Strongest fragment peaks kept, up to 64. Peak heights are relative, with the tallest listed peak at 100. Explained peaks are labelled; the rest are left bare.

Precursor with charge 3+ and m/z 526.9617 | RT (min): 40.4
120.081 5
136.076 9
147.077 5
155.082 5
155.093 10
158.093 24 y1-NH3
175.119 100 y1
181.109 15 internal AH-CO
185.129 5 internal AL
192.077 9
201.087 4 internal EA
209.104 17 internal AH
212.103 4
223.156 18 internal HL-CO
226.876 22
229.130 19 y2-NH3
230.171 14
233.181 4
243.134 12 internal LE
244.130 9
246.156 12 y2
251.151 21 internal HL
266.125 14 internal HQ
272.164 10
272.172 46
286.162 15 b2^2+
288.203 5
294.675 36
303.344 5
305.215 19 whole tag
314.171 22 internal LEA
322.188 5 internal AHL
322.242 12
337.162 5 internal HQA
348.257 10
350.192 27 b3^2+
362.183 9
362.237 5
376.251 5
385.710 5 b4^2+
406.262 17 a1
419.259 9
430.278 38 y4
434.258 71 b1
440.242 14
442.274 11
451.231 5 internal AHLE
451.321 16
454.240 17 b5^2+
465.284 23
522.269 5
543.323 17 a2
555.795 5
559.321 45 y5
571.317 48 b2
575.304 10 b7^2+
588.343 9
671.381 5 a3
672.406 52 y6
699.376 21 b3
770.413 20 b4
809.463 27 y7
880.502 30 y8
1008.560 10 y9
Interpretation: (+304.21)-EHQAHLEALAR
Est. probability: 99%
Mods: a TMTpro tag on the N-terminus
Calculated monoisotopic mass: 1577.8599 Da
Error: +2.1 ppm
Explained intensity: 70%
Bonds covered: 9 of 10
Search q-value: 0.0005
Organism: Rattus norvegicus
Order not fixed by the main ion series: A8-L9

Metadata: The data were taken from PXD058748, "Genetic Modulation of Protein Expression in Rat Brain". Source species: Rattus norvegicus. Recorded for this sample: material: whole brain. The digesting enzyme was trypsin. Acquisition details: instrument Orbitrap Fusion, fragmentation HCD.